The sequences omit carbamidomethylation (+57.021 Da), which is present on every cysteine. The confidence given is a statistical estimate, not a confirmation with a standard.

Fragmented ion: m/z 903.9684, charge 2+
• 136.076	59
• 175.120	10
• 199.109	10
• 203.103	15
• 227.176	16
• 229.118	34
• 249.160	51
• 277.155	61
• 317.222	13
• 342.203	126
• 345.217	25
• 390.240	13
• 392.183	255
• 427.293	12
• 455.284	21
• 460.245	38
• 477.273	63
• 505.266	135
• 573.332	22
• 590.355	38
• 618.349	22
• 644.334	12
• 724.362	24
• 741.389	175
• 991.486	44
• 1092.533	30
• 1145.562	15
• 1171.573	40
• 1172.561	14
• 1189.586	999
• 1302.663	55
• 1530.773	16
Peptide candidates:
1) YLDLLPTSYPPAETAR: 99%
Mods: none; Chemical formula: C83H127N19O26; Theoretical neutral mass: 1805.9200 Da; Mass error: +1.3 ppm; Species: Sordaria macrospora; Observed mass: 1805.922 Da; Residues the ladder does not order: Y1-L2, S8-Y9, P11-A15
Fragment assignments: 136.076 immonium Y; 175.120 y1; 199.109 int PT; 227.176 int LL; 229.118 int LD; 249.160 a2; 277.155 b2; 342.203 int LDL; 392.183 b3; 455.284 int LDLL; 477.273 a4; 505.266 b4; 590.355 a5; 618.349 b5; 644.334 y6; 724.362 y7-NH3; 741.389 y7; 991.486 y9; 1092.533 y10; 1171.573 y11-H2O; 1172.561 y11-NH3; 1189.586 y11; 1302.663 y12; 1530.773 y14

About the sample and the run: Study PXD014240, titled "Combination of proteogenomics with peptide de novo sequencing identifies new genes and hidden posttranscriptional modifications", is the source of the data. Source species: Sordaria macrospora. Sample conditions: strain: R19027 (wild type); genotype: wild type; genome: PRJNA391581; material: mycelium; time: 7 days; medium: BMM liquid medium; method: trypsin digestion, pH 8. Protease: trypsin.